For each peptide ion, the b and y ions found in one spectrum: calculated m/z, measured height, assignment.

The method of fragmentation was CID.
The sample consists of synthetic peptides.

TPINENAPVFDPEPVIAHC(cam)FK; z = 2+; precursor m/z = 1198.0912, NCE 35
[426.235,24] "b4"
[454.212,81] "y3"
[555.277,101] "b5"
[591.271,169] "y4"
[599.308,5] "y10²⁺"
[662.308,298] "y5"
[669.320,77] "b6"
[740.357,367] "b7"
[775.392,284] "y6"
[828.416,18] "y14²⁺"
[837.410,25] "b8"
[863.935,634] "y15²⁺"
[874.460,3] "y7"
[920.956,24] "y16²⁺"
[936.479,150] "b9"
[971.489,992] "b18²⁺"
[971.513,992] "y8"
[985.477,29] "y17²⁺"
[1051.504,258] "b19²⁺"
[1083.547,105] "b10"
[1099.041,125] "y19²⁺"
[1100.556,31] "y9"
[1125.038,64] "b20²⁺"
[1147.567,58] "y20²⁺"
[1198.574,16] "b11"
[1295.627,32] "b12"
[1312.635,274] "y11"
[1424.669,35] "b13"
[1459.704,154] "y12"
[1521.722,10] "b14"
[1558.772,6] "y13"
[1620.790,41] "b15"
[1655.825,999] "y14"
[1733.875,88] "b16"
[1804.912,37] "b17"
[1840.905,62] "y16"
[1941.970,84] "b18"

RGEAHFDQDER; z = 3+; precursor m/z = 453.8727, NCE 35
[175.119,72] "y1"
[210.098,3] "y3²⁺"
[214.130,5] "b2"
[274.127,7] "y4²⁺"
[276.138,180] "b5²⁺"
[304.162,781] "y2"
[343.172,125] "b3"
[349.672,52] "b6²⁺"
[405.175,57] "y6²⁺"
[407.186,148] "b7²⁺"
[414.210,81] "b4"
[419.188,14] "y3"
[471.215,52] "b8²⁺"
[473.704,12] "y7²⁺"
[509.223,117] "y8²⁺"
[528.728,999] "b9²⁺"
[547.247,83] "y4"
[551.268,200] "b5"
[573.744,3] "y9²⁺"
[593.250,57] "b10²⁺"
[602.255,8] "y10²⁺"
[662.274,141] "y5"
[698.337,21] "b6"
[809.342,125] "y6"
[813.364,8] "b7"
[941.422,1] "b8"
[946.401,1] "y7"

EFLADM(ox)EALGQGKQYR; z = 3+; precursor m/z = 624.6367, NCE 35
[175.119,2] "y1"
[233.624,11] "y3²⁺"
[277.118,36] "b2"
[326.182,59] "y5²⁺"
[338.182,11] "y2"
[390.202,40] "b3"
[390.212,40] "y6²⁺"
[418.722,156] "y7²⁺"
[461.239,12] "b4"
[466.241,29] "y3"
[475.264,65] "y8²⁺"
[510.783,126] "y9²⁺"
[575.304,129] "y10²⁺"
[576.266,64] "b5"
[594.336,148] "y4"
[648.822,211] "y11²⁺"
[651.357,36] "y5"
[706.335,999] "y12²⁺"
[723.302,28] "b6"
[741.854,975] "y13²⁺"
[767.864,32] "b14²⁺"
[779.416,30] "y6"
[798.396,264] "y14²⁺"
[836.437,35] "y7"
[849.396,30] "b15²⁺"
[852.344,18] "b7"
[949.521,7] "y8"
[1020.559,13] "y9"
[1036.466,19] "b9"
[1093.487,58] "b10"
[1221.546,1] "b11"
[1278.567,1] "b12"

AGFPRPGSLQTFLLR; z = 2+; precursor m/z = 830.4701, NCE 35
[276.134,13] "b3"
[288.203,19] "y2"
[342.185,14] "b7²⁺"
[373.187,19] "b4"
[401.287,32] "y3"
[442.243,9] "b9²⁺"
[489.293,7] "y8²⁺"
[506.272,37] "b10²⁺"
[529.288,174] "b5"
[548.355,19] "y4"
[556.796,58] "b11²⁺"
[566.330,70] "y10²⁺"
[626.341,21] "b6"
[630.330,101] "b12²⁺"
[644.380,26] "y11²⁺"
[649.403,58] "y5"
[683.362,59] "b7"
[686.872,78] "b13²⁺"
[692.907,213] "y12²⁺"
[743.414,90] "b14²⁺"
[766.441,212] "y13²⁺"
[770.394,76] "b8"
[777.462,170] "y6"
[794.952,183] "y14²⁺"
[883.478,82] "b9"
[890.546,57] "y7"
[977.578,108] "y8"
[1011.537,103] "b10"
[1034.599,73] "y9"
[1112.585,100] "b11"
[1131.652,999] "y10"
[1259.653,100] "b12"
[1287.753,7] "y11"
[1372.737,124] "b13"
[1384.806,9] "y12"
[1485.821,260] "b14"
[1531.874,18] "y13"
[1588.896,3] "y14"